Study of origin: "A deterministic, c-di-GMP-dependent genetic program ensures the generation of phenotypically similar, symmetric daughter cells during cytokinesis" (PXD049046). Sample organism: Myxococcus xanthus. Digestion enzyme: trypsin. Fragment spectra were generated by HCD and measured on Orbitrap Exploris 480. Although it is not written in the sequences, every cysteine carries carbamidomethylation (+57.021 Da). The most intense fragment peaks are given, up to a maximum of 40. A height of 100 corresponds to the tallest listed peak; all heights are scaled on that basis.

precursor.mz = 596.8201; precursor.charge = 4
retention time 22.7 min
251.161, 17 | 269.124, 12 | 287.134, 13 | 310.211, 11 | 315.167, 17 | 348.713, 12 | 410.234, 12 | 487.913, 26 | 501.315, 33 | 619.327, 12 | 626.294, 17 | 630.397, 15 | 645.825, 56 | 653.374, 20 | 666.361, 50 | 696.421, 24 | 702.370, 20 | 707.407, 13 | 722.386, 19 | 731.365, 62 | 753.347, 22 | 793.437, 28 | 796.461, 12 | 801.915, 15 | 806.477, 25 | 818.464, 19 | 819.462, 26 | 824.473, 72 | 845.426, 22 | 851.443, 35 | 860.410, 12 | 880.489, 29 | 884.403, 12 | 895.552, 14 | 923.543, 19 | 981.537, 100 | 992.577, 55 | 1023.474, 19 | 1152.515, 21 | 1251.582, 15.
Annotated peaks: 501.315 (y4); 251.161 (y4^2+); 860.410 (y7 +DED); 1023.474 (y8 +Y); 1152.515 (y9 +E); 1251.582 (y10 +V); 626.294 (y10^2+); 731.365 (y12^2+ +PL); 487.913 (y12^3+); 696.421 (b7); 348.713 (b7^2+); 824.473 (b9 +AG); 923.543 (b10 +V); 895.552 (a10); 310.211 (int VPL)
Putative peptide: RQVLAAGAGVPLVEYDEDPKTR (high)
Modified residues: none | Elemental formula: C104H170N30O34 | Precursor mass error: +0.7 ppm | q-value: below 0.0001 | Source protein: Protein translocase subunit SecA (secA, Q1D1H8) | Protein positions: 675-696 | Taxon: Myxococcus xanthus | Order not shown by the fragments: R1-G7, A8-G9, P11-L12, D16-D18, P19-R22